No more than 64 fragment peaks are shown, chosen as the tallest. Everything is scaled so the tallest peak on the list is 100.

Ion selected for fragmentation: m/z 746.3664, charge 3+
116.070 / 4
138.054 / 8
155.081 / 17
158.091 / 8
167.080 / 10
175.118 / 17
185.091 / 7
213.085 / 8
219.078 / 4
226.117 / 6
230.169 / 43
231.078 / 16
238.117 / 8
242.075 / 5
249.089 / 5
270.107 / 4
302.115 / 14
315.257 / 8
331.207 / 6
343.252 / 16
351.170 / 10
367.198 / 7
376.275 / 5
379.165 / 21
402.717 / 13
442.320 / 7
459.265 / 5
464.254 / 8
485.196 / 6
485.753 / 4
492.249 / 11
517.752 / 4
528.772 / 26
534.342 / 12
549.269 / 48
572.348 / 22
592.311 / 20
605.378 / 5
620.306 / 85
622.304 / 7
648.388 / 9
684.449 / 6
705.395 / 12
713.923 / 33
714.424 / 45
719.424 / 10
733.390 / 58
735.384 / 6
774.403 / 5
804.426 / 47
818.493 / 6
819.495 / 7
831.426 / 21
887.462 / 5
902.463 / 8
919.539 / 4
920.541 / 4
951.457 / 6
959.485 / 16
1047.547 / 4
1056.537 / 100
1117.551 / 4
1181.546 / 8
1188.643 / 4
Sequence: (tmt)-C(mmts)IGAIAM(ox)TEPGAGSDLQGVR (very strong, 99%)
Error: -3.5 ppm
Matched intensity: 70%
Bonds covered: 16 of 19
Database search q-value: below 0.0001
Neutral mass: 2236.077 Da
Stretches of unproven order: T8-E9, S14-D15, G18-V19
Labelled peaks: 1056.537 [y11] | 620.306 [b4] | 733.390 [b5] | 549.269 [b3] | 804.426 [b6] | 230.169 [tag ion] | 528.772 [y11(2+)] | 572.348 [y5] | 831.426 [y8] | 379.165 [b1] | 592.311 [a4] | 175.118 [y1] | 155.081 [int. PG] | 231.078 [int. M(ox)T-H2O] | 959.485 [y10] | 705.395 [a5] | 492.249 [b2] | 351.170 [a1] | 464.254 [a2] | 1181.546 [b9] | 158.091 [y1-NH3] | 902.463 [y9] | 331.207 [y3] | 951.457 [b7] | 485.196 [int. PGAGSD] | 226.117 [int. PGA] | 774.403 [y7] | 887.462 [b7-CH4SO] | 459.265 [y4] | 249.089 [int. M(ox)T] | 219.078 [int. AM(ox)] | 1117.551 [b9-CH4SO]

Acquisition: Organisms in this study: Mus musculus and Rattus norvegicus. The digestion used trypsin. Mass spectrometer: Q Exactive HF.